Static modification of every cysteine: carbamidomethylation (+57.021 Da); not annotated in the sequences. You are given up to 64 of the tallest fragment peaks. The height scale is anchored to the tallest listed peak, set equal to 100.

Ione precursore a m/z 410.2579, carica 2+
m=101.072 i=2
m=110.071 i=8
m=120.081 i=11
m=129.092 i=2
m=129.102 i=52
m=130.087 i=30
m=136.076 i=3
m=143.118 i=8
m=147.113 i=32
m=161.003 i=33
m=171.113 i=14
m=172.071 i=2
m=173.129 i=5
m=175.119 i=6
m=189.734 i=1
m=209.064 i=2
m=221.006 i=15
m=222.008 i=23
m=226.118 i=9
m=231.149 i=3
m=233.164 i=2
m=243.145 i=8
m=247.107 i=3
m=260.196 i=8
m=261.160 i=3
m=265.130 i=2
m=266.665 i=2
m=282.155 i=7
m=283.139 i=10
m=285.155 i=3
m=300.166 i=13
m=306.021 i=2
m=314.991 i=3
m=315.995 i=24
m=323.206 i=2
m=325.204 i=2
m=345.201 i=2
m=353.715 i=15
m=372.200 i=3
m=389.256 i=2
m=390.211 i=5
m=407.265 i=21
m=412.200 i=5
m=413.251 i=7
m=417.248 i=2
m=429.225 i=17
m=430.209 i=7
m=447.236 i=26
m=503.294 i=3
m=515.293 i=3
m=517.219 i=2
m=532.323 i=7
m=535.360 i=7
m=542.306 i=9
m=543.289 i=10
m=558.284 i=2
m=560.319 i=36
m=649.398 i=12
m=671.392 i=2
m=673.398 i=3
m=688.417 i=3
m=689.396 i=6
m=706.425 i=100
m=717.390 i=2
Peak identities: 147.113 y1, 260.196 y2, 407.265 y3, 535.360 y4, 649.398 y5, 325.204 y5++, 706.425 y6, 353.715 y6++, 171.113 b2, 285.155 b3, 413.251 b4, 560.319 b5, 673.398 b6, 129.102 y1-H2O, 130.087 y1-NH3, 389.256 y3-H2O, 689.396 y6-NH3, 345.201 y6-NH3++, 542.306 b5-H2O, 543.289 b5-NH3, 143.118 a2, 532.323 a5, 172.071 int. GN, 233.164 int. FL-CO, 243.145 int. NK, 261.160 int. FL, 300.166 int. GNK, 390.211 int. NKF, 447.236 int. GNKF, 503.294 int. NKFL, 120.081 Imm-F
Match: IGNKFLK
Estimated confidence: confident
PTMs: none
Formula: C39H66N10O9
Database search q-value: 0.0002
Observed mass: 818.501 Da

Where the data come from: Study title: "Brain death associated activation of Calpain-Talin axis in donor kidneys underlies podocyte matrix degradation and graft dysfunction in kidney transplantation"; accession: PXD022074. This sample is of Homo sapiens origin. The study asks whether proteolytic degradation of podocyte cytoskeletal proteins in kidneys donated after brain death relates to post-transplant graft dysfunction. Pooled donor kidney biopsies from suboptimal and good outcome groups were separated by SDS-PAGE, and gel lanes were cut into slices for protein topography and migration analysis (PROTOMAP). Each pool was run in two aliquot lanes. Conditions of this sample: run type: fraction series; material: kidney cortex biopsy, pooled; fraction: gel slice 13. Digest: trypsin. Instrument | Q Exactive HF.